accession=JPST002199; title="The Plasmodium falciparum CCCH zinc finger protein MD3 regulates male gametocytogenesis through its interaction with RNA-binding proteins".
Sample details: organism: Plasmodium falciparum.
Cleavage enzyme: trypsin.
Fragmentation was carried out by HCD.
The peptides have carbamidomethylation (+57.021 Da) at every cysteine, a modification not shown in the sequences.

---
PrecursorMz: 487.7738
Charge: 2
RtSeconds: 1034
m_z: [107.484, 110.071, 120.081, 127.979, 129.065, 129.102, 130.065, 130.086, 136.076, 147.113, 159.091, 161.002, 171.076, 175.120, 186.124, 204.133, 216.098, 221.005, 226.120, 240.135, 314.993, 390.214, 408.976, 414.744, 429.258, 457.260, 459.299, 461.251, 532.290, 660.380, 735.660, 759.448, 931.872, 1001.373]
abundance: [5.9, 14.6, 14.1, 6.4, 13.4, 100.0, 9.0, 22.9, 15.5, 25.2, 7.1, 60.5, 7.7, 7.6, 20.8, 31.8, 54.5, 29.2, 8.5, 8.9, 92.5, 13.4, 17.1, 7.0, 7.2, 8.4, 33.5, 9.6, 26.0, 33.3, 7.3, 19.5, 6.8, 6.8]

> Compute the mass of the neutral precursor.
Take the m/z, subtract 1.00728, multiply what remains by 2, and you get 973.533 Da.

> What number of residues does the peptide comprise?
9 amino acid residues.

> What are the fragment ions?
147.113: y1 +K | 204.133: y2 +G | 390.214: y3 +W | 461.251: y4 +A | 532.290: y5 +A | 660.380: y6 +K | 759.448: y7 +V | 216.098: b2 +TN | 129.102: y1-H2O | 130.086: y1-NH3 | 186.124: y2-H2O | 159.091: W immonium

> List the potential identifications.
TNVKAAWGK (99%)

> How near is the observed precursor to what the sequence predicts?
The calculated m/z is 487.7745, so the error is -1.5 ppm.

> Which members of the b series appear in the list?
b2.

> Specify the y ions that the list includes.
y1, y2, y3, y4, y5, y6 and y7.